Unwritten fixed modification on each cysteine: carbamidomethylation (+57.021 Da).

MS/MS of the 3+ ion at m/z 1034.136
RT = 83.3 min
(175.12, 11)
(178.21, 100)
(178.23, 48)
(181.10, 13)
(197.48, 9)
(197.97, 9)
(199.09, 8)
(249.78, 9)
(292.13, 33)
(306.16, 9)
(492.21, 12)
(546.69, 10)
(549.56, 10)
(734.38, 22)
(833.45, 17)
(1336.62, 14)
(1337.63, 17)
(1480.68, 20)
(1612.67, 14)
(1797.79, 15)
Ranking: {"YQAEINDLENLGEMGSGTCGQVWK(+114.04)MR": "90%"}
Molecular formula: C129H202N38O45S3 | Cleavages seen: 9 of 25 | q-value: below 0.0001 | Precursor neutral mass: 3099.386 Da | Order not fixed by the main ion series: Y1-Q2, A3-E4, I5-L11, G12-M14, G15-S16, G17-Q21, W23-K24
Fragment annotation:
(175.12, 11) <y1>
(178.21, 100) <none>
(178.23, 48) <none>
(181.10, 13) <none>
(197.48, 9) <none>
(197.97, 9) <none>
(199.09, 8) <none>
(249.78, 9) <none>
(292.13, 33) <b2>
(306.16, 9) <y2>
(492.21, 12) <b4>
(546.69, 10) <none>
(549.56, 10) <none>
(734.38, 22) <y4>
(833.45, 17) <y5>
(1336.62, 14) <y10>
(1337.63, 17) <y10 13C>
(1480.68, 20) <y12>
(1612.67, 14) <none>
(1797.79, 15) <y15>

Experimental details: Sample organism: Homo sapiens. Digestion: trypsin. These are HCD spectra acquired on Orbitrap Fusion Lumos.